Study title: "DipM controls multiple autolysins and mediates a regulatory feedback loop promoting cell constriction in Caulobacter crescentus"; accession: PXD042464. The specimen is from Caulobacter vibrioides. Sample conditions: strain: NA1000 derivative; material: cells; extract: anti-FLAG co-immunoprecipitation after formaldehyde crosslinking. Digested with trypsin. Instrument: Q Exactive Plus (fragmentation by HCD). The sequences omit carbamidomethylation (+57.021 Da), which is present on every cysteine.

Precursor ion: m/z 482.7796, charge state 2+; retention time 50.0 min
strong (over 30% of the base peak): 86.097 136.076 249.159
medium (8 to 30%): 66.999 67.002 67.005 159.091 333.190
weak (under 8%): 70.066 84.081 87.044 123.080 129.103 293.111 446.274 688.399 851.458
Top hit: LYELIWK, probability 0.99
Formula: C49H73N9O11; Theoretical neutral mass: 963.5430 Da; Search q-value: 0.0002; From protein: DNA topoisomerase 1 (topA, A0A0H3CA12); Position in protein: 373-379; Species: Caulobacter vibrioides
Assigned peaks: Imm-K-NH3 84.081, Imm-L/I 86.097, y1-H2O+ 129.103, Imm-Y 136.076, Imm-W 159.091, a2+ 249.159, internal-YE 293.111, y2+ 333.190, y3+ 446.274, y5+ 688.399, y6+ 851.458